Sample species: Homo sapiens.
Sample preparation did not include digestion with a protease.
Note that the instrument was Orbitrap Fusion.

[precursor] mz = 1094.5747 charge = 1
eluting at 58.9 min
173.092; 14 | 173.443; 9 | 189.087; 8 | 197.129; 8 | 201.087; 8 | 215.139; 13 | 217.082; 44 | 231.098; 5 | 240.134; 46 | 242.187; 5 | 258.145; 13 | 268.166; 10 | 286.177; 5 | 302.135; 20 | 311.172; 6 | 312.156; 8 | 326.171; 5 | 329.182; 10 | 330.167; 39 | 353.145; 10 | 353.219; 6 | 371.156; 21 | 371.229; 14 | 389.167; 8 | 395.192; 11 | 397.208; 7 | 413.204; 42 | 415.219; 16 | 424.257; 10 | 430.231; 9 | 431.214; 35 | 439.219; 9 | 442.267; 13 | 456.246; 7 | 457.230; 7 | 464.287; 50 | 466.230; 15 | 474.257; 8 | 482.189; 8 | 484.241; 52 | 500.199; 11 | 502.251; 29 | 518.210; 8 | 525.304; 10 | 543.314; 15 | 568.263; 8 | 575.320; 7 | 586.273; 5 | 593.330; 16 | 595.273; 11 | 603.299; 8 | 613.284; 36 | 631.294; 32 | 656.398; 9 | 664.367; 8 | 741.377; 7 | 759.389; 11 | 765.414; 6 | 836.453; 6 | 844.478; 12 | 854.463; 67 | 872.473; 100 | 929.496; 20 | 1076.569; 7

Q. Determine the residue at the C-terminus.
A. Phenylalanine, F.

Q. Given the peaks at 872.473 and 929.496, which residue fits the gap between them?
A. Measured gap 57.023 versus residue mass 57.021: a match to glycine (G).

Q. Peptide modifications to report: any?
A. No, nothing to report.

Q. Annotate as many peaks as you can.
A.
  464.287 y4+
  593.330 y5+
  664.367 y6+
  765.414 y7+
  217.082 b2+
  330.167 b3+
  431.214 b4+
  502.251 b5+
  631.294 b6+
  759.389 b7+
  872.473 b8+
  929.496 b9+
  575.320 y5-H2O+
  484.241 b5-H2O+
  613.284 b6-H2O+
  741.377 b7-H2O+
  854.463 b8-H2O+
  189.087 a2+
  474.257 a5+
  603.299 a6+
  844.478 a8+
  1076.569 parent-H2O+
  173.092 int. TA
  197.129 int. LT-H2O
  201.087 int. AE
  215.139 int. LT
  240.134 int. EK-H2O
  242.187 int. KL
  258.145 int. EK
  268.166 int. LTA-H2O
  286.177 int. LTA
  302.135 int. TAE
  311.172 int. AEK-H2O
  329.182 int. AEK
  353.219 int. EKL-H2O
  371.229 int. EKL
  415.219 int. ELTA
  430.231 int. TAEK
  442.267 int. AEKL

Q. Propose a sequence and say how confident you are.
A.
#1 SELTAEKLGF 99%

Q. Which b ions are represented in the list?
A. b2, b3, b4, b5, b6, b7, b8 and b9.

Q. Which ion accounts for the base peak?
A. The signal at m/z 872.473 is annotated b8+: the first 8 residues (SELTAEKL), charge 1+.

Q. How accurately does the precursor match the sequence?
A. theoretical_mz=1094.5728; error=+1.7 ppm.